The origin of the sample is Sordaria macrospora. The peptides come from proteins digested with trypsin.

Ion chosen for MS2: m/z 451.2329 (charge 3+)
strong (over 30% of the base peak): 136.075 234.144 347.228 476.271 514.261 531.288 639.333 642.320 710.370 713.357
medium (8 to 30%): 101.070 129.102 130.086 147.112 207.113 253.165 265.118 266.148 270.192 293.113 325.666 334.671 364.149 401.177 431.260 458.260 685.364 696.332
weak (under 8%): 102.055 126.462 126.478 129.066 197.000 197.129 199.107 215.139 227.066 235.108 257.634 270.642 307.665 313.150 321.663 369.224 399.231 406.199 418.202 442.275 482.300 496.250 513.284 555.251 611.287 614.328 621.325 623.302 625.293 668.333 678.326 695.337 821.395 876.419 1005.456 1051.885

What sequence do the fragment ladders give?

The precursor sits at m/z 451.2329 with charge 3+, so the neutral mass is 1350.677 Da.

With water plus a proton (19.018) as the starting point, the y ladder from the C-terminus reads:
y1 147.112: +128.094 = K
y2 234.144: +87.032 = S
y3 347.228: +113.084 = L/I
y4 476.271: +129.043 = E
y5 639.333: +163.062 = Y
y6 710.370: +71.037 = A
Step from the last y ion to MH+: 641.31 = a stretch that the mass alone does not identify

b fragments, read from the N-terminus, starting with one proton (1.007):
b2 270.192: +269.185 = possibly L/I + R (order not shown)
b3 399.231: +129.039 = E
b4 514.261: +115.030 = D
b5 642.320: +128.059 = Q
b6 713.357: +71.037 = A
b7 876.419: +163.062 = Y
b8 1005.456: +129.037 = E
From the last b ion to the whole peptide (MH+ - H2O): 328.22 = a stretch that the mass alone does not identify

That gives [269.185]EDQAYELSK; these steps do not settle the rest. Any L could be I.

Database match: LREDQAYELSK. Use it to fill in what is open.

Gap 269.185 -> LR (269.185)
The peptide's calculated mass is 1350.678 Da.

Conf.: 99%
Peaks accounted for: immonium Q = 101.07, immonium E = 102.06, y1-H2O = 129.10, y1-NH3 = 130.09, immonium Y = 136.08, y1 = 147.11, AY-CO internal = 207.11, y2 = 234.14, AY internal = 235.11, b2-NH3 = 253.17, b4^2 = 257.63, YE-CO internal = 265.12, b2 = 270.19, YE internal = 293.11, b5-NH3^2 = 313.15, b5^2 = 321.66, y3 = 347.23, AYE internal = 364.15, b3 = 399.23, RED internal = 401.18, YEL internal = 406.20, y4-H2O = 458.26, y4 = 476.27, b4-H2O = 496.25, b4 = 514.26, y10-NH3^2 = 611.29, a5 = 614.33, y5-H2O = 621.33, b5-NH3 = 625.29, y5 = 639.33, b5 = 642.32, a6 = 685.36, b6-NH3 = 696.33, y6 = 710.37, b6 = 713.36, y7-NH3 = 821.40, b7 = 876.42, b8 = 1005.46